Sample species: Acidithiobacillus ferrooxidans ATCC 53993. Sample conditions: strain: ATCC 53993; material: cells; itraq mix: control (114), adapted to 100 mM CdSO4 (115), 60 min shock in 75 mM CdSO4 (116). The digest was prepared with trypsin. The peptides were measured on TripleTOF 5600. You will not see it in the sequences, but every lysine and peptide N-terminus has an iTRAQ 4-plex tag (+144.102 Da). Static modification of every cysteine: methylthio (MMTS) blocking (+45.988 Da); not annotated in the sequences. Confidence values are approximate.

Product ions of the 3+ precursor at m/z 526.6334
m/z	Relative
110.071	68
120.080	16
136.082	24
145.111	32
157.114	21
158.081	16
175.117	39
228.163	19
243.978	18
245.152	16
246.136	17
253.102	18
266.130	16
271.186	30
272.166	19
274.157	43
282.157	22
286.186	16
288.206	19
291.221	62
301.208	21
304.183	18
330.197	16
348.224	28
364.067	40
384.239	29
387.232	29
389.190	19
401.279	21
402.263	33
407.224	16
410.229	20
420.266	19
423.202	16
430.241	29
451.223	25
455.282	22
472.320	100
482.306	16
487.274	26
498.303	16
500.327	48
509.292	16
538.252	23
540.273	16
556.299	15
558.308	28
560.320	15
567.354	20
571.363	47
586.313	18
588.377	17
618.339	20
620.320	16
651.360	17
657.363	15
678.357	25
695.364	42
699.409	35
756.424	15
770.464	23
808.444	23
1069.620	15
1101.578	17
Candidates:
  ELLAQAIHQASPR	firm
Modified residues: only the fixed ones; Mass error: -1.5 ppm; Bond coverage: 10 of 12; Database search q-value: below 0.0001; Residues whose order the peaks leave open: A10-P12
Peak annotations:
- 175.117: y1
- 430.241: y4
- 558.308: y5
- 695.364: y6
- 808.444: y7
- 274.157: b1
- 387.232: b2
- 500.327: b3
- 571.363: b4
- 699.409: b5
- 770.464: b6
- 482.306: b3-H2O
- 472.320: a3
- 110.071: immonium H
- 145.111: cleaved tag